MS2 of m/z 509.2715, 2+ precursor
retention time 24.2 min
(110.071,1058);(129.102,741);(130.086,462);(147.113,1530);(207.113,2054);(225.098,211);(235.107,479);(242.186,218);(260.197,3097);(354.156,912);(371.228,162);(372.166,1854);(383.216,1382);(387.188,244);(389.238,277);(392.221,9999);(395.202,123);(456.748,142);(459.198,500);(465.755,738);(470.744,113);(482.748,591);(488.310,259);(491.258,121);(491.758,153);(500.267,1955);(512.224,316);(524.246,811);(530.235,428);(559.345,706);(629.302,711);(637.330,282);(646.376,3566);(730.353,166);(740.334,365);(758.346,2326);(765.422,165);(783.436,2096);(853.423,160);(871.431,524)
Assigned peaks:
* 147.113 = y1
* 260.197 = y2
* 389.238 = y3
* 488.310 = y4
* 559.345 = y5
* 646.376 = y6
* 783.436 = y7
* 392.221 = y7++
* 465.755 = y8++
* 235.107 = b2
* 372.166 = b3
* 459.198 = b4
* 530.235 = b5
* 629.302 = b6
* 758.346 = b7
* 871.431 = b8
* 129.102 = y1-H2O
* 130.086 = y1-NH3
* 242.186 = y2-H2O
* 371.228 = y3-H2O
* 765.422 = y7-H2O
* 383.216 = y7-H2O++
* 456.748 = y8-H2O++
* 354.156 = b3-H2O
* 512.224 = b5-H2O
* 740.334 = b7-H2O
* 853.423 = b8-H2O
* 207.113 = a2
* 730.353 = a7
* 500.267 = parent-H2O++
* 225.098 = int HS
* 387.188 = int SAVE
* 395.202 = int HSAV
* 110.071 = Imm-H
Top hit: SFHSAVEIK, 0.99
Molecular formula: C46H72N12O14 | Mass error: -0.6 ppm | Precursor neutral mass: 1016.528 Da

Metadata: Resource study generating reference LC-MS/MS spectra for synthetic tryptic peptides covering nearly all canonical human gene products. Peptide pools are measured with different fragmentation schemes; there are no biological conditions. Sample details: run type: standard. The data were collected using HCD fragmentation. Sample: chemically synthesised peptides.